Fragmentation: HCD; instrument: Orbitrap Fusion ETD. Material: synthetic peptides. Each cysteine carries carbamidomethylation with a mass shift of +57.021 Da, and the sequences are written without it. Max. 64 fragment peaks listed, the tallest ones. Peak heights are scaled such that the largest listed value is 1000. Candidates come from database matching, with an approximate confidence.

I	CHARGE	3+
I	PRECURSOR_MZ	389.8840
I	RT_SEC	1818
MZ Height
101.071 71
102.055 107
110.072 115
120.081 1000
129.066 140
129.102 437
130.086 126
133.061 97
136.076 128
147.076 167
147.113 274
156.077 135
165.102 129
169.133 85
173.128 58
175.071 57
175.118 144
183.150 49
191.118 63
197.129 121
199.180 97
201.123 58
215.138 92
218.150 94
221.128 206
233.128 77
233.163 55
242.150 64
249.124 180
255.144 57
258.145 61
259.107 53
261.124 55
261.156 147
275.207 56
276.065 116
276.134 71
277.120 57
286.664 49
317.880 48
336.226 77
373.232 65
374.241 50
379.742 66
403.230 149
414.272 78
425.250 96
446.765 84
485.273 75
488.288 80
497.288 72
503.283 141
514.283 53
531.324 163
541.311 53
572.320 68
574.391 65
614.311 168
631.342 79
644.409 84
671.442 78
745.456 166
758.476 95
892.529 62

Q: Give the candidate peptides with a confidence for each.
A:
- SSTFTLKGQAK	very strong, 99%

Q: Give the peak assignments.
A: 101.071 imm Q, 120.081 imm F, 129.102 y1-H2O, 130.086 y1-NH3, 147.076 a2, 147.113 y1, 175.071 b2, 201.123 y2-NH3, 218.150 y2, 373.232 y7++, 403.230 y4, 446.765 y8++, 488.288 y9-H2O++, 497.288 y9++, 531.324 y5, 644.409 y6, 745.456 y7, 892.529 y8